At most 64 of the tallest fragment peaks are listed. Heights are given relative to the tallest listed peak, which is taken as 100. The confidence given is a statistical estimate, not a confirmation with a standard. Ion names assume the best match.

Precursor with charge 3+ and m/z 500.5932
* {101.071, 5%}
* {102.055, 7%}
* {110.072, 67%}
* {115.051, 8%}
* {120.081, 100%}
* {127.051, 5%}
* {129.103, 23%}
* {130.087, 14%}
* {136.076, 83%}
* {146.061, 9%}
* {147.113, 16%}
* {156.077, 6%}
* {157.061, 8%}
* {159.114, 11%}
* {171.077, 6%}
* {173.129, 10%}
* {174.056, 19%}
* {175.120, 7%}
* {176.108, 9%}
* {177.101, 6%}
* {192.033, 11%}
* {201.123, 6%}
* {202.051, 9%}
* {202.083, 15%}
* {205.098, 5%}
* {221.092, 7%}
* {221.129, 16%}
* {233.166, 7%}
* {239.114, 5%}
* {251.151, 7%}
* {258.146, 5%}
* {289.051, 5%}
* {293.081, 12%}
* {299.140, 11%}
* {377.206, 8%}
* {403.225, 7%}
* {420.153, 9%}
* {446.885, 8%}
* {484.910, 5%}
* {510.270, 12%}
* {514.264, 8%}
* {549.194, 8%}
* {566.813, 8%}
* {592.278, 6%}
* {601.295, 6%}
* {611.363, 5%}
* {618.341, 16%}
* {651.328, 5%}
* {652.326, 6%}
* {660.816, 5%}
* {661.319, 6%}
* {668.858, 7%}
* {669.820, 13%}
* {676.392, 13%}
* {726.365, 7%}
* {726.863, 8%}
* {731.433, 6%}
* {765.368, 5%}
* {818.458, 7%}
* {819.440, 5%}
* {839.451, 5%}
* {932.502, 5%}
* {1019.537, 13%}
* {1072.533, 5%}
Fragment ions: 175.120 is y1 +R, 618.341 is y5, 731.433 is y6 +I, 818.458 is y7 +S, 932.502 is y8 +N, 1019.537 is y9 +S, 510.270 is y9²⁺, 566.813 is y10²⁺ +L, 668.858 is y12²⁺ +GF, 221.092 is b2 +YG, 120.081 is immonium F, 136.076 is immonium Y
Possible peptides:
1. YGFLSNSISKPMR: confident, 99%
Mods: none; Theoretical neutral mass: 1498.7602 Da; Precursor mass error: -1.6 ppm; Share of listed intensity explained: 35%; Protein match: Uncharacterized protein YMR130W (YMR130W, Q04223); Protein's organism: Saccharomyces cerevisiae

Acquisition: Sample: Saccharomyces cerevisiae. Conditions of this sample: material: mitochondria; method: Orbitrap Exploris 480, DDA positive mode. Protease for the digest: trypsin.